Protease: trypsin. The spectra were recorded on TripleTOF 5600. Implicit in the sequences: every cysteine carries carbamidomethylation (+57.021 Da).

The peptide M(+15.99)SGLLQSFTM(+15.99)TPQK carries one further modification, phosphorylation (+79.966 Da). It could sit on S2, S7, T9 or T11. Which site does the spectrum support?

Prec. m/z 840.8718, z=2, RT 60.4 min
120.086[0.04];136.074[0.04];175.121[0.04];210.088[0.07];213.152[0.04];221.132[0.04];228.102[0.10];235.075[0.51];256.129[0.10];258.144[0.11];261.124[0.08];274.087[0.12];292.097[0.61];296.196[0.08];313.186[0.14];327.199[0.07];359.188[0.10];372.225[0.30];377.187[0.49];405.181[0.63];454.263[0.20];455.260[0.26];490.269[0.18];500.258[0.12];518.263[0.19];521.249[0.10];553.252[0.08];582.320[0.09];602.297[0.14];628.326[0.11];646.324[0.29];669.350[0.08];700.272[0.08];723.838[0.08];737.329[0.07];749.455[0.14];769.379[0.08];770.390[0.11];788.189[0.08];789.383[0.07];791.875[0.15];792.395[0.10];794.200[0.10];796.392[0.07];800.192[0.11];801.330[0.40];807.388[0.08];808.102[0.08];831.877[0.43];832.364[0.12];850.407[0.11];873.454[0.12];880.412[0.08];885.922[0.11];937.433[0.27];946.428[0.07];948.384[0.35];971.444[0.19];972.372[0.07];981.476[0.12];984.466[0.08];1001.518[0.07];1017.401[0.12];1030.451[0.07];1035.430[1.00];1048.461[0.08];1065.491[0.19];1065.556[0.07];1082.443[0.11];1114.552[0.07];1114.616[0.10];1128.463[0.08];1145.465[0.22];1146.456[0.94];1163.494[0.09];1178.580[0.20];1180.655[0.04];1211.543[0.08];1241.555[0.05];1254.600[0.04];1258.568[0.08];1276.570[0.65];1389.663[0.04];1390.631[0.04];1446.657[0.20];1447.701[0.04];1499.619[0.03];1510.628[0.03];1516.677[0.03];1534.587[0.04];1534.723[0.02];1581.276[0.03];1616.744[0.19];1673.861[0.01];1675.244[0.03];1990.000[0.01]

It is T11, and not T9, that fits y5 at 700.272 and b9 at 981.476. A fit to y6 at 801.330, y7 at 948.384 and b9 at 981.476 is obtained with T11 and not with S7. b4 at 405.181, y8 at 1035.430 and y10 at 1276.570: consistent with T11, not with S2. The site is T11, and the peptide is written M(+15.99)SGLLQSFTM(+15.99)T(+79.97)PQK.

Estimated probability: 0.99
What each peak is: y3 = 372.225, y5 = 700.272, y6 = 801.330, y7 = 948.384, y8 = 1035.430, y9 = 1163.494, y10 = 1276.570, y11 = 1389.663, y12 = 1446.657, y12++ = 723.838, b2 = 235.075, b3 = 292.097, b4 = 405.181, b5 = 518.263, b6 = 646.324, b8 = 880.412, b9 = 981.476, y2-NH3 = 258.144, y4-H3PO4 = 455.260, y5-H3PO4 = 602.297, y6-CH4SO = 737.329, y7-H3PO4 = 850.407, y8-H3PO4 = 937.433, y8-H2O = 1017.401, y9-H3PO4 = 1065.491, y9-H2O = 1145.465, y9-NH3 = 1146.456, y10-H3PO4 = 1178.580, y10-H2O = 1258.568, y13-NH3 = 1516.677, b3-H2O = 274.087, b5-H2O = 500.258, b11-H3PO4 = 1211.543, a4 = 377.187, a5 = 490.269, precursor-H3PO4++ = 791.875, precursor-H2O++ = 831.877, precursor-NH3++ = 832.364